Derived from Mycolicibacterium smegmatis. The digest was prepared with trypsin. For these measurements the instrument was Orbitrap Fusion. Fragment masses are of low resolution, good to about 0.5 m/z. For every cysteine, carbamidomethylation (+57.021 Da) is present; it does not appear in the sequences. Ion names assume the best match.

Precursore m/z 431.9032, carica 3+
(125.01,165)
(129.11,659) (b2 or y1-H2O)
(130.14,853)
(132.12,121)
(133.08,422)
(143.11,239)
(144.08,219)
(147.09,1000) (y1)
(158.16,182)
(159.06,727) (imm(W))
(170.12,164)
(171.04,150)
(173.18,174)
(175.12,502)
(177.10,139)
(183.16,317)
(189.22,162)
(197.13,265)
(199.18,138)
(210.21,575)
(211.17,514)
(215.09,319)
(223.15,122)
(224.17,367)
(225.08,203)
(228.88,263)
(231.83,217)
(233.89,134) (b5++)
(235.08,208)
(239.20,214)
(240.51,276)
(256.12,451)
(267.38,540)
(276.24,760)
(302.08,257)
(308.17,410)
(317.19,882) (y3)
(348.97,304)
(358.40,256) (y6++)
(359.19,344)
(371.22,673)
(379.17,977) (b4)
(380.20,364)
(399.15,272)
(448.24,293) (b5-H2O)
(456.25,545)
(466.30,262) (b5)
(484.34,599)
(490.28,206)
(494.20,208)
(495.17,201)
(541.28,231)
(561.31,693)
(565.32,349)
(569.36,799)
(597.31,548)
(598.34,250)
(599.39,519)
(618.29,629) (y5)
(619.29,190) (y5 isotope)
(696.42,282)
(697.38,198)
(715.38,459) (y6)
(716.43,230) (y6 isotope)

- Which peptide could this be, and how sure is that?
  AGLHSLPWDGLK
Conf.: secure, 99%

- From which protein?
  Nicotinate phosphoribosyltransferase (MSMEI_4784, I7G6B0), residues 406 to 417.

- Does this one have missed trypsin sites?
  Missed sites: 0.

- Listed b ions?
  b4 and b5.

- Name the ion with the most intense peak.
  m/z 147.09 is y1: the last residue (K), charge 1+.